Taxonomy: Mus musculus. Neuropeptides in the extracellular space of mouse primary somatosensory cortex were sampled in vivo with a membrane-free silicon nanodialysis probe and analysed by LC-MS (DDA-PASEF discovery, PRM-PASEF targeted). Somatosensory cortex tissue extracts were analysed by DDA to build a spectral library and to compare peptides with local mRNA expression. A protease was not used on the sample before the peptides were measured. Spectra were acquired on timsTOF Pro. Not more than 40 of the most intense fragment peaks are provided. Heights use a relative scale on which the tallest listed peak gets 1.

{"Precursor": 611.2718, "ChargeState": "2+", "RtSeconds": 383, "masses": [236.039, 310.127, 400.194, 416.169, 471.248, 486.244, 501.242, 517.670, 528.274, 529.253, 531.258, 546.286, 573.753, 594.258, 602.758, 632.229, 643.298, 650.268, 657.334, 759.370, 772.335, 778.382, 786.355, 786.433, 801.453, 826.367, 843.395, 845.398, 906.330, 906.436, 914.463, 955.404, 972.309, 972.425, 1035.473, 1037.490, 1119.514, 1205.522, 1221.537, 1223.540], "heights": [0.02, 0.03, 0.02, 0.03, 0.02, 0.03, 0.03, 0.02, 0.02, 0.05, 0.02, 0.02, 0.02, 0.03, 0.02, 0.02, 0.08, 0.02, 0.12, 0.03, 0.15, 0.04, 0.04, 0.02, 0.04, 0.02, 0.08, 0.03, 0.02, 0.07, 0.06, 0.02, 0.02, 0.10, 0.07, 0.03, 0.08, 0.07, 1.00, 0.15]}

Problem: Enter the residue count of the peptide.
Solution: It contains 12 residues.

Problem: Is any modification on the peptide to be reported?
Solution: No, there is none to report.

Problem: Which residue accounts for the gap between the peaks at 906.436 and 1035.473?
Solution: Delta = 129.037; match: glutamate (E) (residue mass 129.043).

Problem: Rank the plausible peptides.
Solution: GEEGAKAEAEKC
Assignment confidence: 0.99

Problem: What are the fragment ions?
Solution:
y11-H2O²⁺	573.753
precursor-NH3²⁺	602.758
b7	643.298
b8	772.335
y7	778.382
b9-NH3	826.367
b9	843.395
y9	906.436
b10-NH3	955.404
b10	972.425
y10	1035.473
precursor	1221.537

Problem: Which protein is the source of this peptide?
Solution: Metallothionein-3 (Mt3, P28184), residues 53 to 64.

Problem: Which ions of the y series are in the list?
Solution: y7, y9 and y10.

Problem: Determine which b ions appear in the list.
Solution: b7, b8, b9 and b10.

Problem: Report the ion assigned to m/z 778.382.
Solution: m/z 778.382, ion y7, the last 7 residues (KAEAEKC), charge 1+.